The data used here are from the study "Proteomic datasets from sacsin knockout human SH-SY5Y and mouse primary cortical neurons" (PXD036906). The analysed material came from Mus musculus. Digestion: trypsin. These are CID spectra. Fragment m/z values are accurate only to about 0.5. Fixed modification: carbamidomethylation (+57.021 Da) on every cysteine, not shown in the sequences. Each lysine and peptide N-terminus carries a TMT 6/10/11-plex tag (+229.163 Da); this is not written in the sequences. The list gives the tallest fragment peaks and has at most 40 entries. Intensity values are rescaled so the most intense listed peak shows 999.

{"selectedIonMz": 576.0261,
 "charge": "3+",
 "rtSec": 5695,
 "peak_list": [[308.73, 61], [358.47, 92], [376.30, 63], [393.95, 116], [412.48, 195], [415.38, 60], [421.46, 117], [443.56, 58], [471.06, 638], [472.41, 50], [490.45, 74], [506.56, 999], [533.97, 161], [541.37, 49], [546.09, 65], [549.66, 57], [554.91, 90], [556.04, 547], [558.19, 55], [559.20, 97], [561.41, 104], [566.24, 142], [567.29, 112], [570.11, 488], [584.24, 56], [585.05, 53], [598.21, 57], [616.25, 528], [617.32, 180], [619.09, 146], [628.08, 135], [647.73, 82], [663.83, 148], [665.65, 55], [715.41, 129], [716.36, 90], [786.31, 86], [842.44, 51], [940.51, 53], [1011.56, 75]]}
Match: VLQATVVAVGS(-18.01)GGK (very likely, 85%)
Formula: C72[13C]8H138N18[15N]2O21
Bond coverage: 8 of 13
Order taken from the database: V1-V6
Labelled peaks:
* 376.30 = y1 +K
* 559.20 = y4 +S(-18.01)GG
* 616.25 = y5 +G
* 308.73 = y5(2+)
* 715.41 = y6 +V
* 358.47 = y6(2+)
* 786.31 = y7 +A
* 393.95 = y7(2+)
* 443.56 = y8(2+) +V
* 421.46 = b6(2+)
* 940.51 = b7 +V
* 471.06 = b7(2+)
* 1011.56 = b8 +A
* 506.56 = b8(2+)
* 556.04 = b9(2+) +V
* 584.24 = b10(2+) +G
* 619.09 = b11(2+) +S(-18.01)
* 647.73 = b12(2+) +G
* 541.37 = y4-H2O
* 598.21 = y5-H2O
* 617.32 = y5+i